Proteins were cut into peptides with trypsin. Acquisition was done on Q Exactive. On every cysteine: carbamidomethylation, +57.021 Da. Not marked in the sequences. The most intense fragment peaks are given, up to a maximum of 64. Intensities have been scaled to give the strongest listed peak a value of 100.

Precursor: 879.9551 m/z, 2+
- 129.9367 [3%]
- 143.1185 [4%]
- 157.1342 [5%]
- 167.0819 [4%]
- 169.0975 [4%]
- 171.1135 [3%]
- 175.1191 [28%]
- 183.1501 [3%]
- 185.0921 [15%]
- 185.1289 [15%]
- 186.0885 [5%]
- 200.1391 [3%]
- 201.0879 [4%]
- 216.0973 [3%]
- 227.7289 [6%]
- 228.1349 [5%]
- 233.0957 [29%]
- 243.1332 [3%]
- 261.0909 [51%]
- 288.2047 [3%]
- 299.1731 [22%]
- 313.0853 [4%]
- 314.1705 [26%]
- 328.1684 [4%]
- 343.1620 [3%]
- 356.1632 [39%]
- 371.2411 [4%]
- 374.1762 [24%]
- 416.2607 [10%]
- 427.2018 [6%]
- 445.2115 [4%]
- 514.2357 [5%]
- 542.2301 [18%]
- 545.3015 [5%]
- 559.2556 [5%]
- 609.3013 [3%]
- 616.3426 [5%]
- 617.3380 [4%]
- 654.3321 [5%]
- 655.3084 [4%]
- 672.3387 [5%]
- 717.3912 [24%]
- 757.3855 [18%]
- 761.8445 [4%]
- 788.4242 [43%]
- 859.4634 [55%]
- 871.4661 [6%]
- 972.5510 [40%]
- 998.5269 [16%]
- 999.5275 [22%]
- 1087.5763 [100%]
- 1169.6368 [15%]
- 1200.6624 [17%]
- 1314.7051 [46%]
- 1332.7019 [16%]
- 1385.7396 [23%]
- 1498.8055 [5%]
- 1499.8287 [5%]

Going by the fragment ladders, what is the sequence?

Charge 2+ and m/z 879.9551 put the neutral mass of the precursor at 1757.896 Da.

Start at 19.018 (water plus a proton) and follow the y series from the C-terminus:
y1 175.1191: +156.1013 = R
y2 288.2047: +113.0856 = L/I
y3 416.2607: +128.0560 = Q
y4 545.3015: +129.0408 = E
y5 616.3426: +71.0411 = A
y6 717.3912: +101.0486 = T
y7 788.4242: +71.0330 = A
y8 859.4634: +71.0392 = A
y9 972.5510: +113.0876 = L/I
y10 1087.5763: +115.0253 = D
y11 1200.6624: +113.0861 = L/I
y12 1314.7051: +114.0427 = N
y13 1385.7396: +71.0345 = A
Step from the final y ion to the whole peptide (MH+): 373.16 = residues left unassigned

Series: b; read from: N-terminus; start: a proton (1.007):
b2 261.0909: +260.0836 = maybe E + M; order not shown
b3 374.1762: +113.0853 = L/I
b4 445.2115: +71.0353 = A
b5 559.2556: +114.0441 = N
b6 672.3387: +113.0831 = L/I

What the steps support is [260.0836]LANLDLAATAEQLR; they leave the rest open. Each L may be isoleucine.

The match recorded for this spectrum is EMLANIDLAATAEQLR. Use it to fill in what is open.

The gap of 260.0836 is EM, calculated 260.083.
Calculated mass 1757.898 Da; observed 1757.896 Da.

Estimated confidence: 99%
Identified fragments:
y1: 175.1191
y2: 288.2047
y3: 416.2607
y4: 545.3015
y5: 616.3426
y6: 717.3912
y7: 788.4242
y8: 859.4634
y9: 972.5510
y10: 1087.5763
y11: 1200.6624
y12: 1314.7051
y13: 1385.7396
b2: 261.0909
b3: 374.1762
b4: 445.2115
b5: 559.2556
b6: 672.3387
b3-H2O: 356.1632
b4-H2O: 427.2018
b5-NH3: 542.2301
b6-H2O: 654.3321
b6-NH3: 655.3084
a2: 233.0957
internal-LA-CO: 157.1342
internal-LA: 185.1289
internal-AN: 186.0885
internal-NI-CO: 200.1391
internal-AE: 201.0879
internal-NI: 228.1349
internal-LAN: 299.1731
internal-NID: 343.1620